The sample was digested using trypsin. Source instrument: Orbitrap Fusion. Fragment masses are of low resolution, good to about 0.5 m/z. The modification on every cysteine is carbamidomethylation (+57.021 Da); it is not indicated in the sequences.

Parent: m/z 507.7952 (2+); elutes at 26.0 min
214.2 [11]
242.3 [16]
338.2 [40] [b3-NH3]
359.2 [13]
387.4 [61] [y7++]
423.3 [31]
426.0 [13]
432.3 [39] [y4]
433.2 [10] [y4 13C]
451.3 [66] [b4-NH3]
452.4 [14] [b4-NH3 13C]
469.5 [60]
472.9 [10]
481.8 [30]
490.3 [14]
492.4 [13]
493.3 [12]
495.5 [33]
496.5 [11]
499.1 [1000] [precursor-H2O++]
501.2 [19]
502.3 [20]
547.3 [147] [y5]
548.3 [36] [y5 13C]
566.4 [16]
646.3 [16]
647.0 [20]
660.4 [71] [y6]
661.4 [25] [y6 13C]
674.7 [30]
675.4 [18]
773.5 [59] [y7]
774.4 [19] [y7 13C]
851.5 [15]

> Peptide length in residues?
9 residues.

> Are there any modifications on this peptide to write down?
No, none to report.

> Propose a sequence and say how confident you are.
1. QILLDDVAK	99%

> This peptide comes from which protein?
Ribonuclease Y (rny, A0ABT5UV70), residues 151 to 159.

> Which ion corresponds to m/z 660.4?
Ion: y6. m/z: 660.4. Corresponds to the last 6 residues (LDDVAK), charge 1+.

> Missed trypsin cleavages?
None.

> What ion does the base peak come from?
m/z 499.1: precursor-H2O++, the whole peptide after loss of water.